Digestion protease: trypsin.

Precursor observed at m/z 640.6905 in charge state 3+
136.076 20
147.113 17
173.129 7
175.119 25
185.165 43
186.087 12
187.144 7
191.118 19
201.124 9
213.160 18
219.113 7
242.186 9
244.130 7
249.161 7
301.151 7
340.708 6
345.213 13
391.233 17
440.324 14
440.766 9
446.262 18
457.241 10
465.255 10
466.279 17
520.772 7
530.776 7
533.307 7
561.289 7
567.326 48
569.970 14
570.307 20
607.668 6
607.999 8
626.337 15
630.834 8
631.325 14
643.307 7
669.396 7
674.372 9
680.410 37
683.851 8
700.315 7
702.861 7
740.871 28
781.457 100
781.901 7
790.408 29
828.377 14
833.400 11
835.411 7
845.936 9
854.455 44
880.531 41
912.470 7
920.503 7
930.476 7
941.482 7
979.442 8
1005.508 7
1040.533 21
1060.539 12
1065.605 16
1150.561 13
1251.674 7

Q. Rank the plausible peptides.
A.
  VLKVNDGEGQVTLTYKR (confidence 0.99)

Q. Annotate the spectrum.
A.
| m/z | ion |
|---|---|
| 175.119 | y1 |
| 466.279 | y3 |
| 567.326 | y4 |
| 680.410 | y5 |
| 340.708 | y5^2 |
| 781.457 | y6 |
| 391.233 | y6^2 |
| 880.531 | y7 |
| 440.766 | y7^2 |
| 1065.605 | y9 |
| 533.307 | y9^2 |
| 1251.674 | y11 |
| 626.337 | y11^2 |
| 683.851 | y12^2 |
| 740.871 | y13^2 |
| 790.408 | y14^2 |
| 854.455 | y15^2 |
| 569.970 | y15^3 |
| 607.668 | y16^3 |
| 213.160 | b2 |
| 440.324 | b4 |
| 669.396 | b6 |
| 912.470 | b9 |
| 1040.533 | b10 |
| 520.772 | b10^2 |
| 570.307 | b11^2 |
| 781.901 | y14-NH3^2 |
| 845.936 | y15-NH3^2 |
| 185.165 | a2 |
| 173.129 | int. VT-CO |
| 186.087 | int. GQ |
| 201.124 | int. VT |
| 242.186 | int. LK |
| 457.241 | int. KVND |
| 136.076 | Y immonium |
| 607.999 | y16^3 13C |